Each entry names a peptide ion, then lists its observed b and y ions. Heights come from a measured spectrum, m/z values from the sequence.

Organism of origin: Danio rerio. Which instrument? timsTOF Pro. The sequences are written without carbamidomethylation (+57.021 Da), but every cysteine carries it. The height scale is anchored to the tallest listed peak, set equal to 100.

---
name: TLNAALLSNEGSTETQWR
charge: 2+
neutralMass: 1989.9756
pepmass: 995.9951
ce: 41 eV
mzs: [329.182, 361.198, 400.219, 471.256, 489.257, 584.340, 590.305, 697.424, 784.456, 820.395, 907.427, 964.448, 1093.491, 1207.534, 1591.771]
intensities: [43, 50, 38, 100, 56, 64, 54, 42, 30, 18, 26, 49, 12, 27, 30]
annotation: ["b3", "y2", "b4", "b5", "y3", "b6", "y4", "b7", "b8", "y6", "y7", "y8", "y9", "y10", "y14"]

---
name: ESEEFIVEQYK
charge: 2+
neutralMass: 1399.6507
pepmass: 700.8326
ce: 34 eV
mzs: [310.176, 346.124, 438.235, 475.167, 567.277, 622.235, 666.346, 779.430, 926.498, 1055.541, 1184.583]
intensities: [44, 49, 59, 30, 55, 51, 100, 37, 41, 10, 29]
annotation: ["y2", "b3", "y3", "b4", "y4", "b5", "y5", "y6", "y7", "y8", "y9"]

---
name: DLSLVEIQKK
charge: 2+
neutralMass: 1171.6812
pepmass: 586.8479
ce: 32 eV
mzs: [229.118, 275.208, 316.150, 403.266, 429.234, 516.350, 528.303, 645.393, 657.345, 744.461, 770.429, 857.545, 944.578]
intensities: [100, 53, 54, 50, 47, 70, 49, 11, 40, 53, 9, 20, 41]
annotation: ["b2", "y2", "b3", "y3", "b4", "y4", "b5", "y5", "b6", "y6", "b7", "y7", "y8"]

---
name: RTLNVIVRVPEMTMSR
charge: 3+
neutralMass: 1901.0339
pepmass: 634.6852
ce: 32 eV
mzs: [258.156, 349.221, 371.240, 393.191, 426.191, 475.725, 476.806, 485.283, 494.239, 526.340, 584.352, 603.310, 625.280, 639.388, 659.852, 697.436, 755.432, 796.504, 820.952, 822.950, 851.375, 864.468, 873.474, 950.443]
intensities: [23, 58, 44, 24, 80, 67, 42, 54, 20, 59, 43, 41, 27, 22, 42, 52, 44, 27, 43, 55, 52, 22, 100, 43]
annotation: ["b2", "b6++", "b3", "y3", "y7++", "y8++", "b8++", "b4", "y4", "b9++", "b5", "y10++", "y5", "b11++", "y11++", "b6", "b13++", "b7", "b14++", "y14++", "y7", "b15++", "y15++", "y8"]

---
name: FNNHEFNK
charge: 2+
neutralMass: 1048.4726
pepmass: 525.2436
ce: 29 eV
mzs: [261.156, 262.119, 376.162, 408.224, 513.220, 537.267, 642.263, 674.326, 788.369, 789.331, 902.411, 903.374]
intensities: [38, 89, 66, 89, 82, 68, 67, 90, 100, 16, 70, 11]
annotation: ["y2", "b2", "b3", "y3", "b4", "y4", "b5", "y5", "y6", "b6", "y7", "b7"]

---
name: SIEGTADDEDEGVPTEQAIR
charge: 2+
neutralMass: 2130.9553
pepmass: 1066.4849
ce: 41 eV
mzs: [288.203, 330.166, 359.240, 387.187, 487.299, 488.235, 559.272, 616.341, 674.299, 717.389, 789.326, 814.442, 913.510, 918.369, 970.532, 1033.396, 1099.574, 1162.438, 1214.601, 1318.528, 1573.698]
intensities: [37, 6, 27, 45, 32, 19, 8, 19, 29, 24, 23, 100, 6, 7, 9, 36, 6, 9, 8, 40, 6]
annotation: ["y2", "b3", "y3", "b4", "y4", "b5", "b6", "y5", "b7", "y6", "b8", "y7", "y8", "b9", "y9", "b10", "y10", "b11", "y11", "b13", "y14"]

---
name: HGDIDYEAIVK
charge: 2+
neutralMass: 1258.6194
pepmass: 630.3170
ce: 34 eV
mzs: [195.088, 246.181, 310.115, 359.265, 423.199, 430.302, 538.226, 559.345, 701.289, 722.408, 830.332, 837.435, 901.369, 950.519, 1014.453, 1065.546, 1113.521, 1122.568]
intensities: [19, 74, 87, 71, 100, 17, 59, 17, 21, 31, 34, 39, 27, 41, 41, 35, 48, 33]
annotation: ["b2", "y2", "b3", "y3", "b4", "y4", "b5", "y5", "b6", "y6", "b7", "y7", "b8", "y8", "b9", "y9", "b10", "y10"]

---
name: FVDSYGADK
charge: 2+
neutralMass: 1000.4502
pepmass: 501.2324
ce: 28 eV
mzs: [333.177, 390.198, 553.262, 640.294, 755.321, 854.389, 855.352]
intensities: [36, 25, 72, 48, 100, 61, 22]
annotation: ["y3", "y4", "y5", "y6", "y7", "y8", "b8"]

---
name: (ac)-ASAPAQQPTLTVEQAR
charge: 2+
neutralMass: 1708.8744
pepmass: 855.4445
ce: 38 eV
mzs: [201.087, 272.124, 369.177, 374.215, 440.214, 503.257, 568.273, 602.326, 696.331, 703.373, 793.384, 816.457, 917.505, 1014.558, 1142.616, 1270.675, 1341.712, 1438.765]
intensities: [62, 51, 14, 42, 34, 100, 47, 29, 82, 69, 55, 30, 26, 93, 37, 27, 36, 26]
annotation: ["b2", "b3", "b4", "y3", "b5", "y4", "b6", "y5", "b7", "y6", "b8", "y7", "y8", "y9", "y10", "y11", "y12", "y13"]

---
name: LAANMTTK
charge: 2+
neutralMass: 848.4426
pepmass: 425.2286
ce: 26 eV
mzs: [248.160, 349.208, 370.208, 480.249, 594.292, 665.329, 703.344, 736.366]
intensities: [9, 59, 21, 65, 26, 71, 13, 100]
annotation: ["y2", "y3", "b4", "y4", "y5", "y6", "b7", "y7"]

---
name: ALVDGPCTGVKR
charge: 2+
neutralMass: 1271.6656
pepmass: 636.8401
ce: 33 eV
mzs: [284.197, 303.214, 399.224, 402.282, 456.245, 459.304, 553.298, 560.352, 713.329, 720.382, 814.376, 817.435, 871.398, 874.456, 970.466, 989.483, 1088.552, 1098.561]
intensities: [28, 15, 16, 12, 8, 32, 9, 19, 3, 9, 4, 2, 4, 100, 12, 81, 6, 7]
annotation: ["b3", "y2", "b4", "y3", "b5", "y4", "b6", "y5", "b7", "y6", "b8", "y7", "b9", "y8", "b10", "y9", "y10", "b11"]